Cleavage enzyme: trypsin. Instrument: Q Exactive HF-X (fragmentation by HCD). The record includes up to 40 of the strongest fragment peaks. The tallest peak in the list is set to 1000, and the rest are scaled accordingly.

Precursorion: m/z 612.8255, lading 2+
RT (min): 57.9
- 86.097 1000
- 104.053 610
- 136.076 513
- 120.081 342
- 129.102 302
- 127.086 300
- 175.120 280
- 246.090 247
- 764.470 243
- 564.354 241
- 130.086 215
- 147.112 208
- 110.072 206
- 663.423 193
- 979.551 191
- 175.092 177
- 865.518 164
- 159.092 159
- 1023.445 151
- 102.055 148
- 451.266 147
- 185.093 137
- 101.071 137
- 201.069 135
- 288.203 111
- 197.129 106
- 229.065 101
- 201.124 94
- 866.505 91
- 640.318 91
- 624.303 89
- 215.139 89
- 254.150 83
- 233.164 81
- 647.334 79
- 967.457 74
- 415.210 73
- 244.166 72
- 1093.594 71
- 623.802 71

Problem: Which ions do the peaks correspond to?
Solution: 86.097 immonium L/I | 104.053 immonium M | 136.076 immonium Y | 175.120 y1 | 246.090 b2 | 764.470 y6 | 564.354 y4 | 663.423 y5 | 979.551 y8 | 865.518 y7 | 451.266 y3 | 288.203 y2 | 229.065 b2-17 | 201.124 internal TV | 1093.594 y9

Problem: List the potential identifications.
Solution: MNNTTVLYLR
Conf.: very high

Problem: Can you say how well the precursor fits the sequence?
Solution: Against the calculated m/z of 612.8239, the error is +2.6 ppm.